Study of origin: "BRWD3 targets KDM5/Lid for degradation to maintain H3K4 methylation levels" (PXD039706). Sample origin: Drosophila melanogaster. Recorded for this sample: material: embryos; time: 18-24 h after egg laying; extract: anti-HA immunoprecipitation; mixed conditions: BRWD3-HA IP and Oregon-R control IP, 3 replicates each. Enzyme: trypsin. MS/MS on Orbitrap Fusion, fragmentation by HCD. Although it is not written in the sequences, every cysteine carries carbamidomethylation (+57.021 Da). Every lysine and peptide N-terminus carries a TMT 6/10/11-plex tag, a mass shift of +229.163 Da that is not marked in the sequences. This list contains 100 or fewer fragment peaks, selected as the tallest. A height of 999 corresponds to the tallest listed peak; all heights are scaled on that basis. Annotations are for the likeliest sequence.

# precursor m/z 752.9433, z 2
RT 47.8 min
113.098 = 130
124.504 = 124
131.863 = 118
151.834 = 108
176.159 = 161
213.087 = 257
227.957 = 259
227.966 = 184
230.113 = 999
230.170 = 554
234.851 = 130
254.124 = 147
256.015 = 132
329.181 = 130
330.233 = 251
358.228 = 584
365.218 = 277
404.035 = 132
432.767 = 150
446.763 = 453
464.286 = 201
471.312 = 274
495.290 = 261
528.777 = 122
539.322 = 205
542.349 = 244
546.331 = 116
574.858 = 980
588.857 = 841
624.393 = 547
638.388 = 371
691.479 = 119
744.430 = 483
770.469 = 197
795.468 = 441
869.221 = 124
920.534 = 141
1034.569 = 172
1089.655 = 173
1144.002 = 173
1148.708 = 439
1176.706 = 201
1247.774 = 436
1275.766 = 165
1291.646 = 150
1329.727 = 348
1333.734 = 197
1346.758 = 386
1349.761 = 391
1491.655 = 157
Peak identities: [(230.113, "y2"), (588.857, "b9^2"), (358.228, "b1"), (230.170, "cleaved tag"), (744.430, "precursor-NH3^2"), (446.763, "b6-NH3^2"), (795.468, "b5-NH3"), (1148.708, "a9"), (1247.774, "a10"), (638.388, "b10^2"), (365.218, "internal-PPAV"), (471.312, "b2"), (495.290, "b7-NH3^2"), (213.087, "y2-NH3"), (330.233, "a1"), (542.349, "b3"), (539.322, "b8^2"), (1176.706, "b9"), (464.286, "internal-PPAVV"), (1034.569, "y10"), (1275.766, "b10"), (329.181, "y3")]
Peptide: QIANRPPAVVPN (confidence 99%)
Chemical formula: C64[13C]4H114N19[15N]O18
Mass error: -0.3 ppm
Explained intensity: 57%
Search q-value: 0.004
Protein: RE02040p (TwdlY, Q8IR10)
Organism: Drosophila melanogaster
Measured neutral mass: 1503.872 Da
Order not fixed by the main ion series: N4-A8, P11-N12